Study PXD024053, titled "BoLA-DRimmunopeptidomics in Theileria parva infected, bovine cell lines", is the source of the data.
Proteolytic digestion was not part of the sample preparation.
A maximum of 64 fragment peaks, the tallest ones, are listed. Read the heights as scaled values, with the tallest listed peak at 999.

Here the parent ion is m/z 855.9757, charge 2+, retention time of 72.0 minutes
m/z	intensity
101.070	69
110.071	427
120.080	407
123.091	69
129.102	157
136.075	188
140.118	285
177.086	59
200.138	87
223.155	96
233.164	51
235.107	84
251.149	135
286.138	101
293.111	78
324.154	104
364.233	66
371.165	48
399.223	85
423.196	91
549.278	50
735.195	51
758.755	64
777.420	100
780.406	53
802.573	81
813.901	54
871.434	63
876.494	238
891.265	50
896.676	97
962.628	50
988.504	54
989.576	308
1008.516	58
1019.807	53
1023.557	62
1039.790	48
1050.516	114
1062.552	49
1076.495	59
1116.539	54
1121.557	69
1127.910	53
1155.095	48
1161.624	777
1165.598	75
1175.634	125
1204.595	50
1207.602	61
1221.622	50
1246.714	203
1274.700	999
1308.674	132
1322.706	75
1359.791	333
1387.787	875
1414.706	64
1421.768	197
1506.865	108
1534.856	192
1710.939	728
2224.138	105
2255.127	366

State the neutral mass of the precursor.
Subtract 1.00728 from the m/z and multiply the result by 2: 1709.937 Da.

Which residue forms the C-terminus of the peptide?
Residue: alanine (A).

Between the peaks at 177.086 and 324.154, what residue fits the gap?
The gap comes to 147.068. The residue that fits is phenylalanine (F), residue mass 147.068.

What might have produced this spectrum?
TDRKYLVIGDLLFSA
Chance of being right: 0.99
Close rivals: none

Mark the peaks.
immonium F = 120.080 | immonium Y = 136.075 | y2 = 177.086 | FS internal = 235.107 | IGD internal = 286.138 | y3 = 324.154 | IGDL internal = 399.223 | b6 = 777.420 | b7 = 876.494 | b8 = 989.576 | b10 = 1161.624 | a11 = 1246.714 | b11 = 1274.700 | a12 = 1359.791 | b12 = 1387.787 | a13 = 1506.865 | b13 = 1534.856 | prec = 1710.939

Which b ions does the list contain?
b6, b7, b8, b10, b11, b12 and b13.